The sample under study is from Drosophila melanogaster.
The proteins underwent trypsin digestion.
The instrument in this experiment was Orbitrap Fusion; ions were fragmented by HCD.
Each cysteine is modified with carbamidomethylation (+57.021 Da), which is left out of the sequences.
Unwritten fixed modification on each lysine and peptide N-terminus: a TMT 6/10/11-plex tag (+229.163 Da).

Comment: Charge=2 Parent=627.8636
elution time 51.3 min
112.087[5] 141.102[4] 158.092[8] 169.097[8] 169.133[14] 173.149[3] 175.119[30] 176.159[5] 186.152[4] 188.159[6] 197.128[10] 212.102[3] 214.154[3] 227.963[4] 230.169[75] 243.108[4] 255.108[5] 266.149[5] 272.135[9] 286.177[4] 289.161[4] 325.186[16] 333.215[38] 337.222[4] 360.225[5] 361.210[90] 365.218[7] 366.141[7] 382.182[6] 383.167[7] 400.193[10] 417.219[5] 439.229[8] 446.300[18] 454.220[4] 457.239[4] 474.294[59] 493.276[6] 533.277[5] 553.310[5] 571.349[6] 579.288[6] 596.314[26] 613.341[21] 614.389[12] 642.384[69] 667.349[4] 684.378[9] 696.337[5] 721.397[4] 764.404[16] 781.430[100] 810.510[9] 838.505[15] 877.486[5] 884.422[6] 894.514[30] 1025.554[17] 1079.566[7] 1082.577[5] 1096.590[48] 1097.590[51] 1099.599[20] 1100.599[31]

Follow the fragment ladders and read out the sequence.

The precursor at m/z 627.8636 with charge 2+ has a neutral mass of 1253.713 Da.

Beginning at water plus a proton (19.018), read the y ions from the C-terminus:
y1 175.119: +156.101 = R
y2 289.161: +114.042 = N
y3 417.219: +128.058 = Q
y5 613.341: +196.122 = possibly P + V
y6 684.378: +71.037 = A
y7 781.430: +97.052 = P
y8 894.514: +113.084 = L/I
From the last y ion up to MH+: 360.21 = M with the terminal +229.16

b series (read from the N-terminus; start 1.007, a proton):
b1 361.210: +360.203 = M with the terminal +229.16
b2 474.294: +113.084 = L/I
b3 571.349: +97.055 = P
b4 642.384: +71.035 = A
b6 838.505: +196.121 = possibly P + V
Remaining mass between the last b ion and MH+ - H2O: 398.20 = a stretch of undetermined residues

What the steps support is MLPA[196.121 Da]QNR; they leave the rest open. Mass does not tell L from I, so L stands for either.

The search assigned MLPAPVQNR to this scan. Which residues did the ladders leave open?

The gap of 196.121 is PV, calculated 196.121.
Calculated mass 1253.712 Da; observed 1253.713 Da.

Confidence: high, 99%
Ion assignments:
mz,ion
175.119,y1
289.161,y2
417.219,y3
613.341,y5
684.378,y6
781.430,y7
894.514,y8
361.210,b1
474.294,b2
571.349,b3
642.384,b4
838.505,b6
158.092,y1-NH3
272.135,y2-NH3
400.193,y3-NH3
596.314,y5-NH3
667.349,y6-NH3
764.404,y7-NH3
877.486,y8-NH3
333.215,a1
446.300,a2
614.389,a4
810.510,a6
141.102,int. PA-CO
169.097,int. PA
169.133,int. PV-CO
197.128,int. PV
243.108,int. QN
266.149,int. PAP
325.186,int. PVQ
365.218,int. PAPV
439.229,int. PVQN
493.276,int. PAPVQ
112.087,imm(R-NH3)
230.169,intact tag